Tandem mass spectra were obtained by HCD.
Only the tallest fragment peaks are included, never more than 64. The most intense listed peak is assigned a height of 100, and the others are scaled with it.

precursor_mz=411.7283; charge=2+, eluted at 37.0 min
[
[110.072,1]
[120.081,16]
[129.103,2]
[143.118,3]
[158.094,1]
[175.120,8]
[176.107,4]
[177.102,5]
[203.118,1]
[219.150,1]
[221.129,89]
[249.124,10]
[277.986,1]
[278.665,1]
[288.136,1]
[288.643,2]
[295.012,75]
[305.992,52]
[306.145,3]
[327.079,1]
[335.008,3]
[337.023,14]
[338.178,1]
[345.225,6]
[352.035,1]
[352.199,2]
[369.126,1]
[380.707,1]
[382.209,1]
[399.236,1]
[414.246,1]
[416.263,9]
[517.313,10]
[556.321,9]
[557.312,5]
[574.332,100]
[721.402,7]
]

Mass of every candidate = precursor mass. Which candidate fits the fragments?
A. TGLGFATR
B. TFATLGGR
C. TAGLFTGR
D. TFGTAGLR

Best fit: D

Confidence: confident
Peak annotations: 574.332 is y6, 221.129 is a2, 120.081 is immonium F, 517.313 is y5, 249.124 is b2, 556.321 is y6-H2O, 416.263 is y4, 175.120 is y1, 721.402 is y7, 345.225 is y3, 306.145 is b3, 352.199 is y7-H2O^2+, 278.665 is y6-H2O^2+, 158.094 is y1-NH3, 288.136 is b3-H2O, 399.236 is y4-NH3